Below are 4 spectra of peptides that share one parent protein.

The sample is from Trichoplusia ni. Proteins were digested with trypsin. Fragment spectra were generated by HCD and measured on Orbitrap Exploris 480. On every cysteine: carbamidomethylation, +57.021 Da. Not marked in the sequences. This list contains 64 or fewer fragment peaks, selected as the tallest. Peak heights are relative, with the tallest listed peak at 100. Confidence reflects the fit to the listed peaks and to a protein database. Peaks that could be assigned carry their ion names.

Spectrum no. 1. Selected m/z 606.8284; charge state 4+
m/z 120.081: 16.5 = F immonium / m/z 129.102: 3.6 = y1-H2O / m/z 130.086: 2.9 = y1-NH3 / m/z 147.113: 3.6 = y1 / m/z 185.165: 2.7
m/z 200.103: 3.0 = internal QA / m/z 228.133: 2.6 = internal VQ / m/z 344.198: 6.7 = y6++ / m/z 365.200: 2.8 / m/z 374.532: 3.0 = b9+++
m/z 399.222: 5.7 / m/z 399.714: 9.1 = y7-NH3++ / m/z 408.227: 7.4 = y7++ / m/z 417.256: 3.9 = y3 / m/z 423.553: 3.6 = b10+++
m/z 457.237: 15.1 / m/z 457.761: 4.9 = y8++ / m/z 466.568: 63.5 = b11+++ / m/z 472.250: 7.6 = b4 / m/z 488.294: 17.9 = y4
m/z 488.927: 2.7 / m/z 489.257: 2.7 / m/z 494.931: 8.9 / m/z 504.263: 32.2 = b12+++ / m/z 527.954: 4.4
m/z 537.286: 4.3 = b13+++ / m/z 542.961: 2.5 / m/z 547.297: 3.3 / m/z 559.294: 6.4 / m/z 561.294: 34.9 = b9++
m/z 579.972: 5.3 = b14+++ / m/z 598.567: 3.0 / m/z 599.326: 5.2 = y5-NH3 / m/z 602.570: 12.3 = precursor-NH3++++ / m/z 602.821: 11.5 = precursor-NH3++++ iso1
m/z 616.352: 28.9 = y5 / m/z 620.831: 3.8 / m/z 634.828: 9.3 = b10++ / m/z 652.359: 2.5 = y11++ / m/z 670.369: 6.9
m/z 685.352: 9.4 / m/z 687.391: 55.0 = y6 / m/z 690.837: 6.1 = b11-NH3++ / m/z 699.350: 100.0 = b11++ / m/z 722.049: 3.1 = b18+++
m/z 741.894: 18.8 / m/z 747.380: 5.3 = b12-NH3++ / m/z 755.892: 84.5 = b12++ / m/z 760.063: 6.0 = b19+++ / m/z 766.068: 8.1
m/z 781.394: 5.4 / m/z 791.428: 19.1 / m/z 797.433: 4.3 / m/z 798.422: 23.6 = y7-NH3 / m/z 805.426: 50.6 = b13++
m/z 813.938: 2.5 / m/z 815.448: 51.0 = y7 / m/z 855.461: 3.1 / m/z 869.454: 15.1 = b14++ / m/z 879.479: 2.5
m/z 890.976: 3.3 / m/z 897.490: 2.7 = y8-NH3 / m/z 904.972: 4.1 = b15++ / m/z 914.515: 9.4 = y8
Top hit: LRSDNERLHFELVQAQARNK
Certainty: very high, 99%
Not ruled out: none

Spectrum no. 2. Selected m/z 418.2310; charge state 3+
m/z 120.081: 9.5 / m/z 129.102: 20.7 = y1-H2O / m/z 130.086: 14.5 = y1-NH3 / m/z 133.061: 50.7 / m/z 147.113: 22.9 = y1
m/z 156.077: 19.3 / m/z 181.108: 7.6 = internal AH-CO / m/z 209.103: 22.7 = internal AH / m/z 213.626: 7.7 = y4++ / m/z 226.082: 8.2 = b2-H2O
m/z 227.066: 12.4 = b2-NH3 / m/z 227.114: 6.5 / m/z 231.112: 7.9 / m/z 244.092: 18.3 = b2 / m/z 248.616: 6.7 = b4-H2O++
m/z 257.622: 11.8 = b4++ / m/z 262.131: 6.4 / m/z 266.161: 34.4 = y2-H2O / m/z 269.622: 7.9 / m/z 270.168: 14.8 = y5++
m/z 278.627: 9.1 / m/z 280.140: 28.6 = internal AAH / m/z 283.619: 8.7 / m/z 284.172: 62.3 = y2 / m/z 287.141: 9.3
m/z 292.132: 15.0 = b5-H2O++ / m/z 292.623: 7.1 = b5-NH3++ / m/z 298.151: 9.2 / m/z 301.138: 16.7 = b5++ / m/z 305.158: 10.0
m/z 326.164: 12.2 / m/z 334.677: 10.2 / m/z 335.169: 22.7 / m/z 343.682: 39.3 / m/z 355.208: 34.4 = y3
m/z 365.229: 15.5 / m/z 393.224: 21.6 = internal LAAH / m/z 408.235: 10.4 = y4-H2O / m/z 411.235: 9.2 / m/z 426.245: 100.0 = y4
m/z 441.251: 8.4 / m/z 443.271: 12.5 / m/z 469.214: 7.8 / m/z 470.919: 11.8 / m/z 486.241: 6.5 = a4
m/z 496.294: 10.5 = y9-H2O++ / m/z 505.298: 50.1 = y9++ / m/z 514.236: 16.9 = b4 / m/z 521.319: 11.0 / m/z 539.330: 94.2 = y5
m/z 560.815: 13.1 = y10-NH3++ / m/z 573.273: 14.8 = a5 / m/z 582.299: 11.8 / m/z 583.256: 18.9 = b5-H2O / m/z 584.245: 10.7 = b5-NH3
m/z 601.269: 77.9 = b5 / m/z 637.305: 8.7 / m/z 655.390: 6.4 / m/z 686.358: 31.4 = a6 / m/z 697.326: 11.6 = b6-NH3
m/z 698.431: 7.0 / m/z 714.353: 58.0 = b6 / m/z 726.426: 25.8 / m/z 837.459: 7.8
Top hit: DQNRSILAAHK
Certainty: very high, 99%
Not ruled out: none

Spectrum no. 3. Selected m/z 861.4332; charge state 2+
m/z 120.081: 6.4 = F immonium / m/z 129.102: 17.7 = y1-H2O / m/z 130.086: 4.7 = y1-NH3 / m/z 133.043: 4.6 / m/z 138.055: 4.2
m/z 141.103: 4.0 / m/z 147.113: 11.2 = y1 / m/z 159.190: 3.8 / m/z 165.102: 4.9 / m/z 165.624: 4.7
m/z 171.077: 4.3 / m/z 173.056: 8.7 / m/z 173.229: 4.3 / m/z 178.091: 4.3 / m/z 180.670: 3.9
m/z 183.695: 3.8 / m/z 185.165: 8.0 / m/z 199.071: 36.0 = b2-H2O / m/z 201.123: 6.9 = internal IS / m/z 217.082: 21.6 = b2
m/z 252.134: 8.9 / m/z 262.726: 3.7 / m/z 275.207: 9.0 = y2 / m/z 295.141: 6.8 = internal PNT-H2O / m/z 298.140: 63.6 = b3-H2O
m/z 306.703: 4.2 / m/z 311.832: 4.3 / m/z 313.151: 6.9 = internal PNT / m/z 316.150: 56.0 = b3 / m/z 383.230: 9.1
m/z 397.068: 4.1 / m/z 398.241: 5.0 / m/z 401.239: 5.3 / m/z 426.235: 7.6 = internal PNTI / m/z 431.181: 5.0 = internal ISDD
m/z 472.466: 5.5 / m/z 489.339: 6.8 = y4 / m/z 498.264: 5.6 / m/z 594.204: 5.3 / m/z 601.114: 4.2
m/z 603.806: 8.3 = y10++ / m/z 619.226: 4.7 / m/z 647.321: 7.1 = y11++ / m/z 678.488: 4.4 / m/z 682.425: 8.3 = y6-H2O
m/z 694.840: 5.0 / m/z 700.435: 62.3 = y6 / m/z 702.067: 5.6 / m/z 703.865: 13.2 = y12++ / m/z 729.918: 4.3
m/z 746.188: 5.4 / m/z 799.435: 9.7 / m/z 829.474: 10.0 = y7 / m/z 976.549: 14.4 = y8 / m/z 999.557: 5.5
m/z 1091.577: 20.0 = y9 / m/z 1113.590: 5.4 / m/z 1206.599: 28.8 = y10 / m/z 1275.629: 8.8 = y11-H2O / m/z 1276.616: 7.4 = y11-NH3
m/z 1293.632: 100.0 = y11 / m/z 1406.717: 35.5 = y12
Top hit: ESVISDDFEPNTIKK
Certainty: very high, 99%
Not ruled out: none

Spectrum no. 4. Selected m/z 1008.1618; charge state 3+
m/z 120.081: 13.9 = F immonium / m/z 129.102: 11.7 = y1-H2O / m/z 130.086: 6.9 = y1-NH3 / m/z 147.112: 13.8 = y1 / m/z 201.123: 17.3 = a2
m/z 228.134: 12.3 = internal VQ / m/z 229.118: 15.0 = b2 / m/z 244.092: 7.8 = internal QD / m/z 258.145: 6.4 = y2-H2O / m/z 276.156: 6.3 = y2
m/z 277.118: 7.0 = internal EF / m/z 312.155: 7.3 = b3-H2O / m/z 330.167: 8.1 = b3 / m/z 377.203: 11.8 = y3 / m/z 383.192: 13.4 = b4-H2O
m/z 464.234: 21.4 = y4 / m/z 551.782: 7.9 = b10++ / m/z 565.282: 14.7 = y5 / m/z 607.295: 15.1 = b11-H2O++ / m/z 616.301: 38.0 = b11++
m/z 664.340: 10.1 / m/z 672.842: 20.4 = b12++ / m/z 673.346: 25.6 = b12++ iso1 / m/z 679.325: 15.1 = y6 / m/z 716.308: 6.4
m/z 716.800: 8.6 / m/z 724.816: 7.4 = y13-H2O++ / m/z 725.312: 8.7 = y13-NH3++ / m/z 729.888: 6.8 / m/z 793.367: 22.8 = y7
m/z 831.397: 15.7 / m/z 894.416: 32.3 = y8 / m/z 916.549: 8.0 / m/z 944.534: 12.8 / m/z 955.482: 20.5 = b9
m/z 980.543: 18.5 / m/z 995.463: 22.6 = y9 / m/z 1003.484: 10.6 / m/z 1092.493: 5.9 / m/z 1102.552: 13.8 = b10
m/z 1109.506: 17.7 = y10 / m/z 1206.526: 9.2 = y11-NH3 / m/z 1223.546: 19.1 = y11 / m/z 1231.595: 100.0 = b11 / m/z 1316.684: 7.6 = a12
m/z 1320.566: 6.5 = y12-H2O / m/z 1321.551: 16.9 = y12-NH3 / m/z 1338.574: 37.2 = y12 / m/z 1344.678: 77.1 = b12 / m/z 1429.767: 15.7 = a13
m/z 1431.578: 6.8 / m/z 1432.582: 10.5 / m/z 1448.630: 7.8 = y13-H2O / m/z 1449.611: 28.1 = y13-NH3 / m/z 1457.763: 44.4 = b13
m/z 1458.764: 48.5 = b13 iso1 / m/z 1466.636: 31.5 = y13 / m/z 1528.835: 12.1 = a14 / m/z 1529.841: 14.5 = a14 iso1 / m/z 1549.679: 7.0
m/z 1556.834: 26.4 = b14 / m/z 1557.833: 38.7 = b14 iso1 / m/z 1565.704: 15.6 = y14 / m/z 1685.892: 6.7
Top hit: DLTAPRATEFELLVQDNNTTNNTSTEK
Certainty: very high, 99%
Not ruled out: none

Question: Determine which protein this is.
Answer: Kinesin-like protein KIF20B isoform X1 (LOC113499871, A0A7E5W7P1).

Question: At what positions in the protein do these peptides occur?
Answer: LRSDNERLHFELVQAQARNK (478-497), DQNRSILAAHK (654-664), ESVISDDFEPNTIKK (1116-1130), DLTAPRATEFELLVQDNNTTNNTSTEK (1277-1303).

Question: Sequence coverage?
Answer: Sequence coverage: 73/1462 residues, 5%.